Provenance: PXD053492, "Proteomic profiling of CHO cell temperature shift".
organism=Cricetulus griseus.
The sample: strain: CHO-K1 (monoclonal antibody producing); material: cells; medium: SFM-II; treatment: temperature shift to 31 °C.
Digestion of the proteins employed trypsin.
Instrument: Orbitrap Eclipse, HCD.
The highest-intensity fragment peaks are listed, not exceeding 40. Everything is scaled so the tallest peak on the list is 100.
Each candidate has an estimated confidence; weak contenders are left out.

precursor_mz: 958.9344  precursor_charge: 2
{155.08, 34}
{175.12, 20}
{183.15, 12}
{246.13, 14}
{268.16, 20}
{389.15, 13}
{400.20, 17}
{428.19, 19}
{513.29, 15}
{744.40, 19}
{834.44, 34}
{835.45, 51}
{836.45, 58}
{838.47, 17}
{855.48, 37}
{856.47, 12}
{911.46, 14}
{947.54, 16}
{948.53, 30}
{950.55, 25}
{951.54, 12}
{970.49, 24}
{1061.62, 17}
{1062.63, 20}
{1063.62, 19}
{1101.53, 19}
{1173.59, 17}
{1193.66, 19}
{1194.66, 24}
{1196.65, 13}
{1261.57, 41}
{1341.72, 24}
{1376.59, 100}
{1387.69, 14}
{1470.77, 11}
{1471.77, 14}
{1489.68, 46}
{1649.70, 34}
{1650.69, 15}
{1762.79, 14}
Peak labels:
ion	m/z
y1	175.12
y7	855.48
y8	970.49
y9	1101.53
y10	1261.57
y11	1376.59
y12	1489.68
y13	1649.70
y14	1762.79
b2	155.08
b3	268.16
b4	428.19
a4	400.20
int C(+57.02)ID	389.15
Suggested sequence: GPLC(+57.02)IDC(+57.02)MDGYFSLLR
Probability correct: 99%
Also possible: nothing close
Formula: C83H129N21O25S3; Calculated monoisotopic mass: 1915.8631 Da; Precursor error: -4.6 ppm; Matched intensity: 45%; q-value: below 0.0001; Residues the ladder does not order: G1-P2, G10-L15